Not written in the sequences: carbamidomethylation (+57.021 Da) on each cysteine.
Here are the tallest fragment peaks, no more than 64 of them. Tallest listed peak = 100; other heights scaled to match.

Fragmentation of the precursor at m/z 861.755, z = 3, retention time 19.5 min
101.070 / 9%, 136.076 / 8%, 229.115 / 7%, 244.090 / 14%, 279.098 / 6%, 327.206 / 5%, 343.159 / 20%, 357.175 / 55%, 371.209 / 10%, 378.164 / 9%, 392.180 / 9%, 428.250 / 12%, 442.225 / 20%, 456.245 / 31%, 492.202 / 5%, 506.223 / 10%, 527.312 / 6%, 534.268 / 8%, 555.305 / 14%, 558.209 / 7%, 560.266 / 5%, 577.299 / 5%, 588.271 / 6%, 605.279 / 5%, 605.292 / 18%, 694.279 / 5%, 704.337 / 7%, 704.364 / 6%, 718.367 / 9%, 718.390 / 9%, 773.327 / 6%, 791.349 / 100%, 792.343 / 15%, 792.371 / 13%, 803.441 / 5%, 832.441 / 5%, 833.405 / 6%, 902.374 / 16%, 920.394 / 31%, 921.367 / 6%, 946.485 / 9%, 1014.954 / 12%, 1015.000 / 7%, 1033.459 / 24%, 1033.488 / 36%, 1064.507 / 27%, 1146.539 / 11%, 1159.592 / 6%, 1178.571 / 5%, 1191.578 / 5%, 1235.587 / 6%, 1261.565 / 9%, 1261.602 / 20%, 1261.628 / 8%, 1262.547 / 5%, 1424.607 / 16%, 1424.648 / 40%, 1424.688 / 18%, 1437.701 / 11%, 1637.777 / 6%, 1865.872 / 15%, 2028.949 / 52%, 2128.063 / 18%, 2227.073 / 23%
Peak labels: y3 +HSK (371.209); y4 +Y (534.268); y6 +PC (791.349); y7 +E (920.394); y8 +L (1033.488); y9 +I (1146.539); y10 +D (1261.602); y11 +Y (1424.648); y13 +NV (1637.777); y15 +DL (1865.872); y16 +Y (2028.949); y16++ (1014.954); y17++ +V (1064.507); y18 +V (2227.073); y20++ +DQ (1235.587); b2 +ID (229.115); b3 +Q (357.175); b4 +V (456.245); b5 +V (555.305); b6 +Y (718.367); b7 +D (833.405); b8 +L (946.485); b10 +NV (1159.592); b12 +YD (1437.701); y6-H2O (773.327); y7-H2O (902.374); a4 (428.250); int YD (279.098); int DQV (343.159); int VYD (378.164); int YDL (392.180); int YDLN (506.223); int PCYH (558.209); imm. Q (101.070); imm. Y (136.076)
Possible peptides: {"IDQVVYDLNVYDILEPCYHSK": "99%"}
PTMs: only the fixed ones | Calculated monoisotopic mass: 2582.2363 Da | Share of listed intensity explained: 70% | Backbone bonds with an ion: 16 of 20 | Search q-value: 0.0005 | Order taken from the database: N9-V10, P16-C17, H19-K21

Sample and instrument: Protease: trypsin. The spectra were recorded on TripleTOF 5600.